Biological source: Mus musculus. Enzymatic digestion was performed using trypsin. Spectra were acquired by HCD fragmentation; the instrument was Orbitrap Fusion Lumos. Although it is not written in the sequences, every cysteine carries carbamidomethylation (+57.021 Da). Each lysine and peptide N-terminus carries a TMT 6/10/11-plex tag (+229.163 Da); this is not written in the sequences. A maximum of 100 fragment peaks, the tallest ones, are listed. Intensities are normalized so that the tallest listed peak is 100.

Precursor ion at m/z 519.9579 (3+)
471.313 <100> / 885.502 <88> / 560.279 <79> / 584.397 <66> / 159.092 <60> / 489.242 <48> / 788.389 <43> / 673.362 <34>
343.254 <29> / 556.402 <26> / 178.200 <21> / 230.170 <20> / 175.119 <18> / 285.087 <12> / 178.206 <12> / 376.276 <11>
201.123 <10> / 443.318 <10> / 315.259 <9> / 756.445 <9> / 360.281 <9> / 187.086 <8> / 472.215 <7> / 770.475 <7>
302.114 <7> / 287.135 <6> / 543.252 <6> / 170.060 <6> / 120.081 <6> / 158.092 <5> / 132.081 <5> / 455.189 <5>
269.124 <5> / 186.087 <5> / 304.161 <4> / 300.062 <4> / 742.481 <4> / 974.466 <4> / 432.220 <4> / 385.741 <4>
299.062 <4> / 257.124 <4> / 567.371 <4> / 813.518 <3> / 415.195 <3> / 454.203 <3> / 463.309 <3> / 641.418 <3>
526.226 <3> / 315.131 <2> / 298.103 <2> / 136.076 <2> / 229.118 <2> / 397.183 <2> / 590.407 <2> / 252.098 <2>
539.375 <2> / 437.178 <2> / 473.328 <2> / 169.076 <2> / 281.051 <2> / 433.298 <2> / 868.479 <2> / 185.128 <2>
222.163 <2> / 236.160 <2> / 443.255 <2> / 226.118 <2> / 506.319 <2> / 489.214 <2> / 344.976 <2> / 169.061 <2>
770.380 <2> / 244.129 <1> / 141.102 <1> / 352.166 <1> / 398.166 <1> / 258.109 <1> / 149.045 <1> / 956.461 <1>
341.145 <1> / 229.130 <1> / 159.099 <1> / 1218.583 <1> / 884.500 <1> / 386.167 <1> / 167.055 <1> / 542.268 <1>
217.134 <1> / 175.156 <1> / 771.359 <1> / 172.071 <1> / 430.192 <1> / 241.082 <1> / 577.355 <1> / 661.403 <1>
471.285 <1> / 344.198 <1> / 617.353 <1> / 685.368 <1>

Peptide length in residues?
It contains 11 residues.

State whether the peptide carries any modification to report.
None.

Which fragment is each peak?
175.119 -> y1; 304.161 -> y2; 432.220 -> y3; 489.242 -> y4; 560.279 -> y5; 673.362 -> y6; 788.389 -> y7; 974.466 -> y8; 343.254 -> b1; 471.313 -> b2; 584.397 -> b3; 770.475 -> b4; 885.502 -> b5; 158.092 -> y1-NH3; 287.135 -> y2-NH3; 415.195 -> y3-NH3; 472.215 -> y4-NH3; 542.268 -> y5-H2O; 543.252 -> y5-NH3; 770.380 -> y7-H2O; 771.359 -> y7-NH3; 956.461 -> y8-H2O; 567.371 -> b3-NH3; 868.479 -> b5-NH3; 315.259 -> a1; 443.318 -> a2; 556.402 -> a3; 742.481 -> a4; 185.128 -> IA internal; 186.087 -> GQ internal; 201.123 -> DI-CO internal; 229.118 -> DI internal; 257.124 -> AGQ internal; 258.109 -> QE internal; 302.114 -> WD internal; 315.131 -> GQE internal; 386.167 -> AGQE internal; 159.092 -> immonium W; 230.170 -> cleaved tag

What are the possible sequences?
LQLWDIAGQER, 99%

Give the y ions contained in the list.
y1, y2, y3, y4, y5, y6, y7 and y8.

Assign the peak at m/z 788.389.
m/z 788.389: y7, the last 7 residues (DIAGQER), charge 1+.